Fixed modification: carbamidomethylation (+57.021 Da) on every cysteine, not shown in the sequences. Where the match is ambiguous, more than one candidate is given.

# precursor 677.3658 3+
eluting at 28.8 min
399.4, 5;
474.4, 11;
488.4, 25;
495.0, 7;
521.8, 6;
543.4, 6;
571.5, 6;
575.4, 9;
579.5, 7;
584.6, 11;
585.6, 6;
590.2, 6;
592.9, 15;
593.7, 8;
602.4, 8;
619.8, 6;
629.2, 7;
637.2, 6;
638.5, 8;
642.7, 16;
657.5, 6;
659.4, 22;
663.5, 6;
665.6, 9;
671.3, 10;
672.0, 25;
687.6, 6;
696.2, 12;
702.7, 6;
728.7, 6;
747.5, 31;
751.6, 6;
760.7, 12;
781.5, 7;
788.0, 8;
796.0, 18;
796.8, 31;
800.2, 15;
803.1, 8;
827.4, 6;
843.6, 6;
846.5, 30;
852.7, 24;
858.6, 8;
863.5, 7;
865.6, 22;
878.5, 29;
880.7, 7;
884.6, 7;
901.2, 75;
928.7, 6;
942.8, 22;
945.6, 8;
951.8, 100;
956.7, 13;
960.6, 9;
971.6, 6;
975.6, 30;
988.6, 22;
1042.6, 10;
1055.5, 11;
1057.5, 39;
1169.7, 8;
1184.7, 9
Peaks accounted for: 474.4 (y4); 575.4 (y5 +T); 747.5 (y7 +AT); 846.5 (y8 +V); 945.6 (y9 +V); 1042.6 (y10 +P); 521.8 (y10^2+); 800.2 (y15^2+); 865.6 (y16^2+ +M); 901.2 (y17^2+ +A); 951.8 (y18^2+ +T); 579.5 (b5); 988.6 (b9); 495.0 (b9^2+); 543.4 (b10^2+ +P); 1184.7 (b11 +V); 592.9 (b11^2+); 642.7 (b12^2+ +V); 728.7 (b14^2+ +AT); 659.4 (y6-17); 942.8 (y18-18^2+)
Likeliest peptide: KTAMFRPGVPVVATTPSDR (99%)
Mods: none
Calculated mass: 2029.0779 Da
Error: -1.1 ppm
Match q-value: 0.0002

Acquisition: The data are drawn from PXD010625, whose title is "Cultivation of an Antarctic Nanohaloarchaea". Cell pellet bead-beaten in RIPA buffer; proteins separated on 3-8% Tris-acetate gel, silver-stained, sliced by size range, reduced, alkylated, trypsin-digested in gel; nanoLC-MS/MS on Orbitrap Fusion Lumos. Conditions of this sample: run type: fraction series; organism: Candidatus Nanohaloarchaeum antarcticus with Halorubrum lacusprofundi (enrichment co-culture); material: cells (whole cell protein extract); extract: SDS-PAGE gel slice, in-gel trypsin digest; fraction: gel slice 52-95 kDa. Protein cleavage by trypsin. Mass spectrometer used: Orbitrap Fusion Lumos. Fragment masses are of low resolution, good to about 0.5 m/z.